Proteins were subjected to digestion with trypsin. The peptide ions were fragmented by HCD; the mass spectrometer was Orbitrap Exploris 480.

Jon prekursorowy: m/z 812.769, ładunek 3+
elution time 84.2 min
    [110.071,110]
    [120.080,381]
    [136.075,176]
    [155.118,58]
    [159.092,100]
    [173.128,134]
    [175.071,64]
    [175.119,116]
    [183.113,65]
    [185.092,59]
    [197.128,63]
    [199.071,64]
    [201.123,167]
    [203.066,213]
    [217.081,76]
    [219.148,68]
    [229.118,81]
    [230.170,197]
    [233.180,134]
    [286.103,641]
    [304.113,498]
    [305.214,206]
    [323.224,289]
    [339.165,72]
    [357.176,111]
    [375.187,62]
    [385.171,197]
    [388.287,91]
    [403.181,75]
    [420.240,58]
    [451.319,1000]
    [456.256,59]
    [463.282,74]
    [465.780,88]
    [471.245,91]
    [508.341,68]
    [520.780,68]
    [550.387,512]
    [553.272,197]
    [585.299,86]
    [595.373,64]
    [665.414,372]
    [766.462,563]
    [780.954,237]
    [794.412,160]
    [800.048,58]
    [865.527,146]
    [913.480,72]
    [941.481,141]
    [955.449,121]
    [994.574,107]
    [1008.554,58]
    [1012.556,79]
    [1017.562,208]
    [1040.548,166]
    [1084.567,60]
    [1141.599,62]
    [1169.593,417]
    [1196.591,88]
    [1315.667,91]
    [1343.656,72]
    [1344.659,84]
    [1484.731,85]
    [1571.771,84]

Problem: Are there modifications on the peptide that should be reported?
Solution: Yes (a TMTpro tag on K19).

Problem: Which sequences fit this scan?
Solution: SDTVPSPRDLQFVEVTDVK[+304.2071] [secure]

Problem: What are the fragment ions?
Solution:
| m/z | ion |
|---|---|
| 451.319 | y1 |
| 550.387 | y2 |
| 665.414 | y3 |
| 766.462 | y4 |
| 865.527 | y5 |
| 994.574 | y6 |
| 1017.562 | y15 2+ |
| 203.066 | b2 |
| 304.113 | b3 |
| 403.181 | b4 |
| 955.449 | b9 |
| 1196.591 | b11 |
| 1343.656 | b12 |
| 1571.771 | b14 |
| 1008.554 | y15-H2O 2+ |
| 286.103 | b3-H2O |
| 385.171 | b4-H2O |
| 175.071 | a2 |
| 375.187 | a4 |
| 1315.667 | a12 |
| 173.128 | internal TV-CO |
| 183.113 | internal TV-H2O |
| 185.092 | internal PS |
| 197.128 | internal VP |
| 199.071 | internal DT-H2O |
| 201.123 | internal TV |
| 217.081 | internal DT |
| 229.118 | internal DL |
| 357.176 | internal DLQ |
| 553.272 | internal PSPRD |
| 120.080 | immonium F |
| 305.214 | intact tag |
| 1344.659 | b12 isotope |